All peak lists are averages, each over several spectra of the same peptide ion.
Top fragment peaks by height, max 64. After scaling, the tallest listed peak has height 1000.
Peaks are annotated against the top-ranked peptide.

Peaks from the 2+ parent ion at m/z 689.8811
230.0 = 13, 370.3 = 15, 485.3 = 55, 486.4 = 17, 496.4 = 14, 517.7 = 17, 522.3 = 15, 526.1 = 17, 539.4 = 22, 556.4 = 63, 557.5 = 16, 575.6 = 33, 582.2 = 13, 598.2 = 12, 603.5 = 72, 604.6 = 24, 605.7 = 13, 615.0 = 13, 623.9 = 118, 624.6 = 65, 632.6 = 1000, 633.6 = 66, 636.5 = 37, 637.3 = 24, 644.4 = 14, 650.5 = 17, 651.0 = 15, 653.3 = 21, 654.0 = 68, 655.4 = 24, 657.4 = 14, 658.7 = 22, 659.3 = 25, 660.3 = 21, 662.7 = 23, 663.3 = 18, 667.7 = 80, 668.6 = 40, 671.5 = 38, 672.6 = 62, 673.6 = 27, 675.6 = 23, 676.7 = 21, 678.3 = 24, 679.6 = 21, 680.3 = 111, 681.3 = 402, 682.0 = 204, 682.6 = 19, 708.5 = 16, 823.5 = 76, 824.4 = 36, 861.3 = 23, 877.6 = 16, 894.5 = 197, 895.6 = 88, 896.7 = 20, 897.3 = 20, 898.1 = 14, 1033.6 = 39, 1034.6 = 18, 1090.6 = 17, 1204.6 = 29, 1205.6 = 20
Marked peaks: y_5 (556.4); y_8 +PLQ (894.5); y_10(2+) +VR (575.6); y_11(2+) +N (632.6); b_4 (485.3); b_7 +PLQ (823.5); b_10 +PLG (1090.6); b_11 +N (1204.6); y_5-NH3 (539.4); b_6-NH3 (678.3); parent-H2O(2+) (681.3); b_4 isotope (486.4); y_5 isotope (557.5); b_7 isotope (824.4); y_8 isotope (895.6); b_11 isotope (1205.6)
Assignment: DNVRPLQPLGNR 0.99
Modified residues: none; Share of listed intensity explained: 56%; From protein: Carbonic anhydrase 4 (Ca4, P48284); Species: Rattus norvegicus; Stretches of unproven order: V3-R4, P5-Q7, P8-G10

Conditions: organism=Rattus norvegicus. Fragmentation type: CID. The fragment scans are low resolution (about ±0.5 m/z).